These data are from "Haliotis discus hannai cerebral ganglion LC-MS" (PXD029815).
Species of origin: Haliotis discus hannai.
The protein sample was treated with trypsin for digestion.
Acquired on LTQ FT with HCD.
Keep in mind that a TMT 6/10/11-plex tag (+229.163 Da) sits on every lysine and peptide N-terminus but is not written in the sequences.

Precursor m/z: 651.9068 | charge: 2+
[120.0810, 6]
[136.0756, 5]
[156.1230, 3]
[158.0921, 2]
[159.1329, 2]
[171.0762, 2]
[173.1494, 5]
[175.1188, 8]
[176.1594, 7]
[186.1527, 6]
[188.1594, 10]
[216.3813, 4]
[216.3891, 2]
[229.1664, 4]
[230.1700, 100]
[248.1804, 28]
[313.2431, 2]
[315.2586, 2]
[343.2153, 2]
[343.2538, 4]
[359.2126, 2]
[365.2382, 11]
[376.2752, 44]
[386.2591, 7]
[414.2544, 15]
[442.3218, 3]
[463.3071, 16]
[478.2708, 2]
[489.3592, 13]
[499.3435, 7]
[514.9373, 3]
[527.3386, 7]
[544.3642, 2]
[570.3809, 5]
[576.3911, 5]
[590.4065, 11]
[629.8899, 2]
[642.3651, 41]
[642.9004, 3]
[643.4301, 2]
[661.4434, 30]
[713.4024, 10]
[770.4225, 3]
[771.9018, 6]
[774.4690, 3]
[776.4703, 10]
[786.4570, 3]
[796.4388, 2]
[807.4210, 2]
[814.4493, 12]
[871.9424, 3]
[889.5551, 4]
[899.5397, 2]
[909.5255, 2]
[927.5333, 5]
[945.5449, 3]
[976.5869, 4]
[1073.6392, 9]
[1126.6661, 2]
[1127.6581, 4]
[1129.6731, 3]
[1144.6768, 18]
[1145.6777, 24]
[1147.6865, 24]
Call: PSLDATLK
Conf.: 99%
Modified residues: only the fixed ones | Calculated monoisotopic mass: 1301.7960 Da | Precursor error: +2.3 ppm | Bonds covered: 7 of 7 | Peptide ends: one end was not made by the enzyme | Order not shown by the fragments: none
Fragment annotation: 230.1700 -> cleaved tag, 376.2752 -> y1, 386.2591 -> a2, 414.2544 -> b2, 489.3592 -> y2, 499.3435 -> a3, 527.3386 -> b3, 590.4065 -> y3, 642.3651 -> b4, 642.9004 -> p-H2O 2+, 643.4301 -> y4-H2O, 661.4434 -> y4, 713.4024 -> b5, 776.4703 -> y5, 786.4570 -> a6, 796.4388 -> b6-H2O, 814.4493 -> b6, 889.5551 -> y6, 899.5397 -> a7, 909.5255 -> b7-H2O, 927.5333 -> b7, 976.5869 -> y7